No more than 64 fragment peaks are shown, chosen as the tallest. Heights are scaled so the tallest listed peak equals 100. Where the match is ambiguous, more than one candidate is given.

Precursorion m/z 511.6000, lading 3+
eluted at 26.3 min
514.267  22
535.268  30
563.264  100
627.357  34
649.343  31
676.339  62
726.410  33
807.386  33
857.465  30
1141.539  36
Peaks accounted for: y4 at 514.267, y5 +I at 627.357, y6 +V at 726.410, y7 +M at 857.465, b5 at 563.264, b6 +I at 676.339, b7 +M at 807.386, a5 at 535.268
Peptide call: RYDGAIMVIHETK [strong]
Modifications: none
Molecular formula: C67H109N19O20S
Calculated monoisotopic mass: 1531.7817 Da
Matched intensity: 84%
Bonds covered: 5 of 12
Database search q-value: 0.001
Observed mass: 1531.778 Da
Stretches of unproven order: R1-A5, H10-K13

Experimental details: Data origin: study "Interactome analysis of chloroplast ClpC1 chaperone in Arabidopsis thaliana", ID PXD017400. The specimen is from Arabidopsis thaliana. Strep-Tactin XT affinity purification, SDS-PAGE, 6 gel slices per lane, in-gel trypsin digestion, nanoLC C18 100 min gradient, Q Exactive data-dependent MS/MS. Protein cleavage by trypsin. Instrument | Q Exactive.